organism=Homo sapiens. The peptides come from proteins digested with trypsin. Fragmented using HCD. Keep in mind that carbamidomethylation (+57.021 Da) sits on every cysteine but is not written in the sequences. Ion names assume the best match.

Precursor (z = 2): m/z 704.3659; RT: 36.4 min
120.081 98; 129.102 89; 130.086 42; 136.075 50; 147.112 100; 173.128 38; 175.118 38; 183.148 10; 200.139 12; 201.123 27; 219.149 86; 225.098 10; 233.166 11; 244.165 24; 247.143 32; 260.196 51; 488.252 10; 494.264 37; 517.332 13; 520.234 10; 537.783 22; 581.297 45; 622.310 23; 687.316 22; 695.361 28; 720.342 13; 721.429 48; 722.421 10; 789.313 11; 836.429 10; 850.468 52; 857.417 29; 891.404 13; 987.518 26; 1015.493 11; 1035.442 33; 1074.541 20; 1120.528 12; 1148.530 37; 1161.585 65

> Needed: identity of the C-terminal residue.
Residue: lysine (K).

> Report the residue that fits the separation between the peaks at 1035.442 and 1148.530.
A difference of 113.088 is observed; it matches leucine or isoleucine (L/I), residue mass 113.084.

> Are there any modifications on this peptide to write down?
Yes: deamidation on Q6.

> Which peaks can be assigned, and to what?
147.11 y1 | 260.20 y2 | 517.33 y5 | 721.43 y7 | 850.47 y8 | 987.52 y9 | 494.26 y9²⁺ | 1074.54 y10 | 537.78 y10²⁺ | 1161.59 y11 | 581.30 y11²⁺ | 247.14 b2 | 687.32 b6 | 891.40 b8 | 1035.44 b10 | 1148.53 b11 | 129.10 y1-H2O | 130.09 y1-NH3 | 622.31 b12-H2O²⁺ | 219.15 a2 | 695.36 prec-H2O²⁺ | 225.10 int SH | 120.08 immonium F

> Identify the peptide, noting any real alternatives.
1) FVSSHQ[Deamidated]GFSGILK (almost certain, 99%)

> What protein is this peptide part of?
Pseudouridylate synthase 7 homolog (PUS7, Q96PZ0), residues 119 to 131.

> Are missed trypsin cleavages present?
It has none.